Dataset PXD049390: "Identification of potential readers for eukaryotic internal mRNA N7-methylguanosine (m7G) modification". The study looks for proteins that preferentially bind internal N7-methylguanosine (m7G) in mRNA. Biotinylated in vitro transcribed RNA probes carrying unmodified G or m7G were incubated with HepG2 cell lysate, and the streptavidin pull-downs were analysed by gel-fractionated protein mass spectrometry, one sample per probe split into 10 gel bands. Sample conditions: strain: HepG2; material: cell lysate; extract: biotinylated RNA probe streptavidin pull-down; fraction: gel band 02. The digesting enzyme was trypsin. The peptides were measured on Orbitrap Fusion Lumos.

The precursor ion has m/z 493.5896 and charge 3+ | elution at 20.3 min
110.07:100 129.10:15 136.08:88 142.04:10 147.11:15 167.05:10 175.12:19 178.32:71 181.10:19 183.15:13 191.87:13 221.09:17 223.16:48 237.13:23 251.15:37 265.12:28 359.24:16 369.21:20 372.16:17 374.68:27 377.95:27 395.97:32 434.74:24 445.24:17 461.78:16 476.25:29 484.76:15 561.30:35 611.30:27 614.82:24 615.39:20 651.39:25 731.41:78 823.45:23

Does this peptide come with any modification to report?
Yes. Modification list: carbamidomethylation on C5.

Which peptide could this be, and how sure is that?
  HLSLC(cam)HGLSDLAR (prob. 99%)

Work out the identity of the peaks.
y1: 175.12
y3: 359.24
y5: 561.30
y7: 731.41
y8++: 434.74
y11++: 614.82
b2: 251.15
b5: 611.30
b6++: 374.68
a2: 223.16
imm. H: 110.07